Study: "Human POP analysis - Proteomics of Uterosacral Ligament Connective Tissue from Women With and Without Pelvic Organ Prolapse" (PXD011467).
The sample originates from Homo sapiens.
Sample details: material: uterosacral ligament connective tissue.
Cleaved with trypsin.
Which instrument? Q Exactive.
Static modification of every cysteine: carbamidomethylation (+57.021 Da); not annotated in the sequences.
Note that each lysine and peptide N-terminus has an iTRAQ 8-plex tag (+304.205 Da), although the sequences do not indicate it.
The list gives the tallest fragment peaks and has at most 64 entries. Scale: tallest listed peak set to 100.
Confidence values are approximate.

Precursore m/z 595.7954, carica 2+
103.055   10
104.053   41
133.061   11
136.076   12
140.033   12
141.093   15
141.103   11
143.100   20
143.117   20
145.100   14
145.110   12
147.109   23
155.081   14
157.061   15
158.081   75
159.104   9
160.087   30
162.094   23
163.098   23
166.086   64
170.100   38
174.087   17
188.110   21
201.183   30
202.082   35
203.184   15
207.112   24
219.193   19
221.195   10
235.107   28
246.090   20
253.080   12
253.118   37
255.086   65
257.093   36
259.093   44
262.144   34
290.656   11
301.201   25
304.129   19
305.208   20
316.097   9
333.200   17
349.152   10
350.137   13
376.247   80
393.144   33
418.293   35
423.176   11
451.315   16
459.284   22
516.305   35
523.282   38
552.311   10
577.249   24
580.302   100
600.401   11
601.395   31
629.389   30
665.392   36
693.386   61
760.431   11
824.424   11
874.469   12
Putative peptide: AM(+15.99)GIMNSF
Estimated confidence: 99%
Modifications: oxidation on M2 | Precursor mass error: -1.3 ppm | Share of listed intensity explained: 39% | Measured neutral mass: 1189.576 Da | Specificity: one end was not made by the enzyme | Order not shown by the fragments: none
Labelled peaks: imm(M) = 104.053, y1 = 166.086, y2-H2O = 235.107, y2 = 253.118, whole tag = 305.208, y3-H2O = 349.152, y3-NH3 = 350.137, b1 = 376.247, b2-CH4SO = 459.284, b3-CH4SO = 516.305, b2 = 523.282, a3 = 552.311, b3 = 580.302, b4-CH4SO = 629.389, a4 = 665.392, b4 = 693.386, b5-CH4SO = 760.431, b5 = 824.424, b6-CH4SO = 874.469